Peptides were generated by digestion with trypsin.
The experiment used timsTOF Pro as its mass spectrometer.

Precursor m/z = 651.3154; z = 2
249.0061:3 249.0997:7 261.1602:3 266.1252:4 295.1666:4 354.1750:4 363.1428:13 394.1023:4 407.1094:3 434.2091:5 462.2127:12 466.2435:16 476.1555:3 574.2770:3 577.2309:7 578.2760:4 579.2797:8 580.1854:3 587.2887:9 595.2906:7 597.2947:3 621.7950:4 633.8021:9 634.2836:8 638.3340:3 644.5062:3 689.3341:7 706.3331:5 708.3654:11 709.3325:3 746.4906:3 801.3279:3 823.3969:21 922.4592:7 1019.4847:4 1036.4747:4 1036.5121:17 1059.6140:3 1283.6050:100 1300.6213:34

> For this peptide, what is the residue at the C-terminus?
Arginine, symbol R.

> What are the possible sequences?
QHNVDLEYQR, probability 99%

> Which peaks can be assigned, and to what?
249.0997 -> b(2)-17; 266.1252 -> b(2); 354.1750 -> b(6)^2; 363.1428 -> b(3)-17; 462.2127 -> b(4)-17; 466.2435 -> y(3); 577.2309 -> b(5)-17; 578.2760 -> y(9)-18^2; 587.2887 -> y(9)^2; 595.2906 -> y(4); 689.3341 -> b(6)-18; 708.3654 -> y(5); 823.3969 -> y(6); 922.4592 -> y(7); 1019.4847 -> y(8)-17; 1036.5121 -> y(8)

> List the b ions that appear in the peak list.
b2 and b6.

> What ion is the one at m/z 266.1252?
m/z 266.1252: b(2), the first 2 residues (QH), charge 1+.

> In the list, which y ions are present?
y3, y4, y5, y6, y7, y8 and y9.

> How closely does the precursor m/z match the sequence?
The mass error is +0.2 ppm, as the calculated m/z is 651.3153.